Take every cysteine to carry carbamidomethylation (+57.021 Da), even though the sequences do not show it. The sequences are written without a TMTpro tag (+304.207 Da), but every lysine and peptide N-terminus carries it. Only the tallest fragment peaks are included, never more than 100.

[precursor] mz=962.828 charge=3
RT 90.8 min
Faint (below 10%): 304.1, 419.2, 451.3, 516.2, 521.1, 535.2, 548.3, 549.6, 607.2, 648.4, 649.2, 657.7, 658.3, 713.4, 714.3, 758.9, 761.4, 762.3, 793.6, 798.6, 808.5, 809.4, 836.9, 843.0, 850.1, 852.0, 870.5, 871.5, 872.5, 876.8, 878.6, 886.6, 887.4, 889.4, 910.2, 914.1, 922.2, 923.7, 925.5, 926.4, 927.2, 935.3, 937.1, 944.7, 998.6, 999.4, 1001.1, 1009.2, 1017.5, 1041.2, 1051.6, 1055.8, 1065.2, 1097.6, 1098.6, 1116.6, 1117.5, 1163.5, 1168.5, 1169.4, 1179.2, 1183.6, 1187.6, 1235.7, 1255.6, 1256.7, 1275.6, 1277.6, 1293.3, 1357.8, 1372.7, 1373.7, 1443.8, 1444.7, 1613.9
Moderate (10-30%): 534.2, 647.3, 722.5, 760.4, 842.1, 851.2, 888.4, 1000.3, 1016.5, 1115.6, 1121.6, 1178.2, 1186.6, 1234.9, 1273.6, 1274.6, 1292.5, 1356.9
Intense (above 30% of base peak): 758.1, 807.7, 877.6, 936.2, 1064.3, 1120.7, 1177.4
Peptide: IHSEVVEDTEAVSAVQQLLDDER
Confidence in the match: 99%
Elemental formula: C116[13C]7H201N31[15N]2O46; Monoisotopic mass: 2885.4579 Da; Share of listed intensity explained: 77%; Taxon: Homo sapiens
Fragment assignments: 1177.4 is b19^2+, 807.7 is b12^2+, 877.6 is b14-H2O^2+, 1120.7 is b18^2+, 758.1 is b11^2+, 936.2 is b15^2+, 1064.3 is b17^2+, 1234.9 is b20^2+, 1356.9 is b22^2+, 851.2 is b13^2+, 534.2 is y4, 1000.3 is b16^2+, 1273.6 is y11, 647.3 is y5, 1016.5 is y8, 842.1 is b13-H2O^2+, 1115.6 is y9, 760.4 is y6, 1292.5 is b21^2+, 722.5 is y13^2+ or b10^2+, 1274.6 is y11 isotope, 1186.6 is y10, 888.4 is y7, 1017.5 is y8 isotope, 1116.6 is y9 isotope, 1187.6 is y10 isotope, 889.4 is y7 isotope, 648.4 is y5 isotope, 1372.7 is y12, 304.1 is y2, 535.2 is y4 isotope, 419.2 is y3, 516.2 is y4-H2O, 1373.7 is y12 isotope, 1255.6 is y11-H2O, 761.4 is y6 isotope, 1256.7 is y11-H2O isotope, 1613.9 is b12

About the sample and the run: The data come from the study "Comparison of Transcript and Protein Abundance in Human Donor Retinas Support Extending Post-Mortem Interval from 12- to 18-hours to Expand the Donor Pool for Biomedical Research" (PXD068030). The sample was taken from Homo sapiens. Experimental condition: material: retina (macular punch inferior to fovea); mixed in multiplex: post-mortem interval 12 h and 18 h, 7 donors; fraction: high pH fraction 20% acetonitrile. Enzyme: trypsin. Spectra were acquired by CID fragmentation; the instrument was Orbitrap Eclipse. The fragment scans are low resolution (about ±0.5 m/z).